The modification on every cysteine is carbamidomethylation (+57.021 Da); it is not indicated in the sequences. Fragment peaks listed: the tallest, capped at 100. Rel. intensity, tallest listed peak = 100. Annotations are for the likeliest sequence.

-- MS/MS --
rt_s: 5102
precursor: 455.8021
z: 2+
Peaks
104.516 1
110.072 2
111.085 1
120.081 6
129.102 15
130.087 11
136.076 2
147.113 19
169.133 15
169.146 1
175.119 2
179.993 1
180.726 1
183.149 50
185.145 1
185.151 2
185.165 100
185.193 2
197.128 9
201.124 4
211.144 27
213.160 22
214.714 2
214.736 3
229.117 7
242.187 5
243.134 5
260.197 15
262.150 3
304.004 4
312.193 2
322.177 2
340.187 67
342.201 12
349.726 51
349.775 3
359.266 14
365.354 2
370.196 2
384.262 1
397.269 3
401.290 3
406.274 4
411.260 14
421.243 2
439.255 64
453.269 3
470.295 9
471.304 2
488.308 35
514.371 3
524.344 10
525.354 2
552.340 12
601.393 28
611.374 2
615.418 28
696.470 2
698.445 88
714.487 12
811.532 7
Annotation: 185.165 (a2); 698.445 (y6); 340.187 (PIE internal); 439.255 (VPIE internal); 349.726 (y6++); 183.149 (PI-CO internal); 488.308 (y4); 601.393 (y5); 211.144 (PI internal); 213.160 (b2); 147.113 (y1); 260.197 (y2); 169.133 (VP-CO internal); 129.102 (y1-H2O); 359.266 (y3); 552.340 (b5); 342.201 (IEV internal); 130.087 (y1-NH3); 524.344 (a5); 470.295 (y4-H2O); 197.128 (VP internal); 229.117 (EV internal); 242.187 (y2-H2O); 243.134 (IE internal); 201.124 (EV-CO internal); 322.177 (PIE-H2O internal)
Plausible peptides:
- IVPIEVLK (confident, 98%)
Molecular formula: C44H79N9O11 | Calculated mass: 909.5899 Da | Precursor error: -0.3 ppm | Intensity explained: 84% | Cleavages seen: 6 of 7 | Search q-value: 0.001 | Species: Helicobacter cinaedi | Order not fixed by the main ion series: I1-V2

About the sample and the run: Species sampled: Helicobacter cinaedi CCUG 18818 = ATCC BAA-847. Digest: trypsin. What were the spectra measured on? Q Exactive HF.